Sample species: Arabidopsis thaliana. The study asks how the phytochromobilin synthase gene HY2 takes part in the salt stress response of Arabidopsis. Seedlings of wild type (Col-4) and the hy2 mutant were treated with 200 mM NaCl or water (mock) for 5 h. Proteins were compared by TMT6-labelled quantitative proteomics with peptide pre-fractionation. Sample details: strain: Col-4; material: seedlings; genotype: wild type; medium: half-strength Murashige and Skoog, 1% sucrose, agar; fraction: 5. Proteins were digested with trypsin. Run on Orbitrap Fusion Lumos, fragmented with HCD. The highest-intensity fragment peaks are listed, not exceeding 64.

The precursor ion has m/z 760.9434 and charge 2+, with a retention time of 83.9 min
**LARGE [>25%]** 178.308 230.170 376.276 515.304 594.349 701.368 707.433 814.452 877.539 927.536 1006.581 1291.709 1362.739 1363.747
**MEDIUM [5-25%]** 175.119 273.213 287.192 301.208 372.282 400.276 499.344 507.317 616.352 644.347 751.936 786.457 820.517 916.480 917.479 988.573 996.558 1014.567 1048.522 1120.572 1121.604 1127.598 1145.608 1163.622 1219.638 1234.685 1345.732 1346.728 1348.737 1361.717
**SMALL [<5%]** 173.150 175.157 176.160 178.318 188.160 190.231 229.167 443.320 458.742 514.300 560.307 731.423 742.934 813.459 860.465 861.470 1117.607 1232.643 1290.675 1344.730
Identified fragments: cleaved tag at 230.170; b1 at 287.192; a2 at 372.282; y1 at 376.276; b2 at 400.276; y2 at 507.317; b3 at 515.304; y3 at 594.349; a4 at 616.352; b4 at 644.347; b5 at 701.368; y4 at 707.433; parent-H2O²⁺ at 751.936; a6 at 786.457; b6 at 814.452; y5 at 820.517; y6 at 877.539; b7 at 927.536; y7-H2O at 988.573; b8-H2O at 996.558; y7 at 1006.581; b8 at 1014.567; a9 at 1117.607; y8 at 1121.604; b9-H2O at 1127.598; b9 at 1145.608; y9 at 1234.685
Likeliest peptide: (tmt)-GLDEGILSMK(tmt)
ID confidence: 99%
Runners-up: none found
Modified residues: a TMT 6/10/11-plex tag on the N-terminus and a TMT 6/10/11-plex tag on K10
Elemental formula: C61[13C]8H119N13[15N]2O20S
Bond coverage: 9 of 9
Precursor neutral mass: 1519.872 Da